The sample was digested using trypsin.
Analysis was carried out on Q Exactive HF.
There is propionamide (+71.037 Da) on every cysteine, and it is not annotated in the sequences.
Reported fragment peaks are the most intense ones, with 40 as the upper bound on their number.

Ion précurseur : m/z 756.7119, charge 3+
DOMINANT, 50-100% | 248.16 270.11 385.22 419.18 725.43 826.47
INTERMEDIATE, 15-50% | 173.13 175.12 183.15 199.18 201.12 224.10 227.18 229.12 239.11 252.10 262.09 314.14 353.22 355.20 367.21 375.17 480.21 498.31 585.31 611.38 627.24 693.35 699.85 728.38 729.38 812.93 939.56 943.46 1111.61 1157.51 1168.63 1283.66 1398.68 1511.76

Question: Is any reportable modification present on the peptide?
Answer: Yes. On the peptide: oxidation on M6.

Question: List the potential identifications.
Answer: DGPLNM(ox)ILDDGGDLTNLIHTK (99%)

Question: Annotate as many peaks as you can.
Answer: 199.18 (int IL-CO), 201.12 (int LD-CO), 227.18 (int IL), 229.12 (int LD), 239.11 (int HT), 248.16 (y2), 252.10 (b3-H2O), 262.09 (int NM(ox)), 270.11 (b3), 367.21 (y3-H2O), 375.17 (int LNM(ox)), 385.22 (y3), 480.21 (b5-NH3), 498.31 (y4), 585.31 (int PLNM(ox)I), 611.38 (y5), 627.24 (b6-NH3), 693.35 (b7-CH4SO), 699.85 (y13(2+)), 725.43 (y6), 812.93 (y15(2+)), 826.47 (y7), 939.56 (y8), 943.46 (y17(2+)), 1111.61 (y10), 1157.51 (b11), 1168.63 (y11), 1283.66 (y12), 1398.68 (y13), 1511.76 (y14)

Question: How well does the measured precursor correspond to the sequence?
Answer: m/z (calc) = 756.7107; error = +1.5 ppm.

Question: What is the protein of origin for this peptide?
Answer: Adenosylhomocysteinase (AHCY, Q3MHL4), residues 122 to 142.

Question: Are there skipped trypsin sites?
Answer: None.